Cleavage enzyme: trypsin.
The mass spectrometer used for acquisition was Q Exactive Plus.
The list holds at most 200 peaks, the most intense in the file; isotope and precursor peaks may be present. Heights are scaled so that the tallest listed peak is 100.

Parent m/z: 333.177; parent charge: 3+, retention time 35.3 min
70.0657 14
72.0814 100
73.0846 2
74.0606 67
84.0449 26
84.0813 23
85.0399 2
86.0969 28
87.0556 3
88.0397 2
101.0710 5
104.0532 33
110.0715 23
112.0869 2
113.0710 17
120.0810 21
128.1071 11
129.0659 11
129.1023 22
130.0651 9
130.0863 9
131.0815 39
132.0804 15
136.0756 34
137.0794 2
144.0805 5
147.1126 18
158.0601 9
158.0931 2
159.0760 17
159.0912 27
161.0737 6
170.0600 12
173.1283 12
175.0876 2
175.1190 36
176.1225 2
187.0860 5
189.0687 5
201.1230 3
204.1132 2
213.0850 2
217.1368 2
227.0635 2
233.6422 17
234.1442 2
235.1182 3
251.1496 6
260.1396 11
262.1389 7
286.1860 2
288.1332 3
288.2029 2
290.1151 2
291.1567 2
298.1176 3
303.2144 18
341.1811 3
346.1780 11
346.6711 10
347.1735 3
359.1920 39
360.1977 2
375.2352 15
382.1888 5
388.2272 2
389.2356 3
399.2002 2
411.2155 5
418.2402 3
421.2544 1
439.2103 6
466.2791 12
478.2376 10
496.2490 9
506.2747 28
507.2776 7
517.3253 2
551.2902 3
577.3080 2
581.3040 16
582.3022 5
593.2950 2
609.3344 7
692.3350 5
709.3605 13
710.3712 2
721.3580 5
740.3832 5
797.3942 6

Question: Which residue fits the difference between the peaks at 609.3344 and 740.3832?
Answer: The gap amounts to 131.0488; the matching residue is methionine (M) at residue mass 131.0405.

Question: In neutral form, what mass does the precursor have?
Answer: 996.509 Da, where the mass equals 3 times (m/z − 1.00728).

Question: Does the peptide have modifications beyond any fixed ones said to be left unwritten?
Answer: None to report.

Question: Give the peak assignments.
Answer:
y1	147.11
y1 2+	74.06
y2	262.14
y3	359.19
y4	496.25
y5	609.33
y6	740.38
y7	797.39
y7 2+	399.20
b2	201.12
y1-H2O	129.10
y1-NH3	130.09
y3-H2O	341.18
y4-H2O	478.24
a2	173.13
internal TGM	290.12
internal MLH	382.19
internal GMLH	439.21
imm(P)	70.07
imm(V)	72.08
imm(K-NH3)	84.08
imm(L/I)	86.10
imm(D)	88.04
imm(M)	104.05
imm(H)	110.07
imm(V) 13C	73.08
y3 13C	360.20

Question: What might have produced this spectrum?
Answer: {"VTGMLHPDK": 0.99}